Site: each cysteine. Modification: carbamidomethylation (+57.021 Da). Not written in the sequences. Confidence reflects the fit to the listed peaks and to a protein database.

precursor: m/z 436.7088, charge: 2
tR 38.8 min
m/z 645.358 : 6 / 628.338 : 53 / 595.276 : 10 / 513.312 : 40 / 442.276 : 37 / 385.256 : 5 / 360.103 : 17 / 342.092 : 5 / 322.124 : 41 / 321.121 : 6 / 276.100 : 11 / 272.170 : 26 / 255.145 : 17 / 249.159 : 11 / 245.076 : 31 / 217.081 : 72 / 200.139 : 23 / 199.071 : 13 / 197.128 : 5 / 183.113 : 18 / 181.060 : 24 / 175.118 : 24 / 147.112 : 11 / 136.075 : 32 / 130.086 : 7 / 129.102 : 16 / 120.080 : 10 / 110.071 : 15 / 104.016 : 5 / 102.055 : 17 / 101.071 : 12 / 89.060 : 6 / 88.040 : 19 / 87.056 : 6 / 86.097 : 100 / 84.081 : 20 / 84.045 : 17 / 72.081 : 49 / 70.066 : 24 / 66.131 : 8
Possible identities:
#1 DEDAGLPR	99%
Mods: none | Calculated monoisotopic mass: 871.4036 Da | Precursor mass error: -0.6 ppm | Matched intensity: 58% | Bonds covered: 6 of 7 | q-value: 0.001 | Protein: Serine/threonine-protein kinase Nek8 (Nek8, Q91ZR4) | Position in protein: 655-662 | Observed mass: 871.403 Da
Fragment assignments:
- 70.066: immonium P
- 84.045: immonium E-H2O
- 86.097: immonium L/I
- 88.040: a1
- 102.055: immonium E
- 175.118: y1
- 217.081: a2
- 245.076: b2
- 255.145: y2-NH3
- 272.170: y2
- 342.092: b3-H2O
- 360.103: b3
- 385.256: y3
- 442.276: y4
- 513.312: y5
- 628.338: y6

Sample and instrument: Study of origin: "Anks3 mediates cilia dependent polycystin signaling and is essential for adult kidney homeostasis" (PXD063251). The specimen is from Mus musculus. The sample: strain: Pkd1 flox/flox; Pax8rtTA; TetOCre; material: primary kidney cell culture; extract: anti-Anks3 immunoprecipitate, 75 kDa gel band. Proteins were digested with trypsin. The instrument in this experiment was Q Exactive Plus.